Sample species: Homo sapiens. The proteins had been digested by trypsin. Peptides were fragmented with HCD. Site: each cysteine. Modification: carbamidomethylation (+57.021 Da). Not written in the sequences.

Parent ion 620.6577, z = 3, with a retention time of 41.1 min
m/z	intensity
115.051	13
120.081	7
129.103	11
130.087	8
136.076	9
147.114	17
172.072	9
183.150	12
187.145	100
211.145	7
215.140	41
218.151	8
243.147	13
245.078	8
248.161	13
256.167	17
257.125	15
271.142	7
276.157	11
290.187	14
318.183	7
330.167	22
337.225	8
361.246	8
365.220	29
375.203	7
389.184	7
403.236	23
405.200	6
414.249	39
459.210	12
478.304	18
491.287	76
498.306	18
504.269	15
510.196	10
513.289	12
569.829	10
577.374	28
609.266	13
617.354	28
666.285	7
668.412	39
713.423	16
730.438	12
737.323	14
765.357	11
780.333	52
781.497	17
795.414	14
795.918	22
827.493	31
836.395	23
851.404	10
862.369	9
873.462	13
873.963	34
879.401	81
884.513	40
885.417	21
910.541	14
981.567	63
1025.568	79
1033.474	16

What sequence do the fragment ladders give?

The precursor ion at m/z 620.6577 carries charge 3+, so its neutral mass is 1858.951 Da.

y ions: C-terminus first, starting mass water plus a proton (19.018):
y1 147.114: +128.096 = K
y2 276.157: +129.043 = E
y3 405.200: +129.043 = E
y4 504.269: +99.069 = V
y5 617.354: +113.085 = L/I
y6 730.438: +113.084 = L/I
y7 827.493: +97.055 = P
y8 884.513: +57.020 = G
y9 981.567: +97.054 = P
Between the last y ion and the whole peptide (MH+): 878.39 = a gap (residues unknown)

Take a proton (1.007) as the start and read the b series from the N-terminus:
b 115.051: +114.044 = a mass that would fit N, or G + G
b 172.072: +57.021 = G
b 271.142: +99.070 = V
b 780.333: +509.191 = a gap (residues unknown)
b 879.401: +99.068 = V
b 1033.474: +154.073 = a gap (could be G + P, in either order)

The steps fix [114.044 Da]GV[509.191 Da]VPGPLLVEEK, where a mass stands for residues that they leave open. L is written for L/I.

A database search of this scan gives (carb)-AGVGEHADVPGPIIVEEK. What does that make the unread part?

114.044 Da is (carb)-A, whose residues add up to 114.043.
509.191 Da is GEHAD, whose residues add up to 509.187.
Calculated mass 1858.942 Da; observed 1858.951 Da.

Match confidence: 99%
Peak identities: b1 (115.051) | y1-H2O (129.103) | y1-NH3 (130.087) | y1 (147.114) | b2 (172.072) | internal-PI-CO (183.150) | internal-PI (211.145) | a3 (243.147) | b3 (271.142) | y2 (276.157) | internal-PGPI (365.220) | y3 (405.200) | y7 2+ (414.249) | internal-PGPII (478.304) | y9 2+ (491.287) | y4 (504.269) | internal-PGPIIV (577.374) | y5 (617.354) | y6 (730.438) | b8 (780.333) | y15 2+ (795.414) | y15 2+ M+1 (795.918) | y7 (827.493) | a9 (851.404) | y17 2+ (873.462) | b9 (879.401) | y8 (884.513) | y9 (981.567) | b11 (1033.474)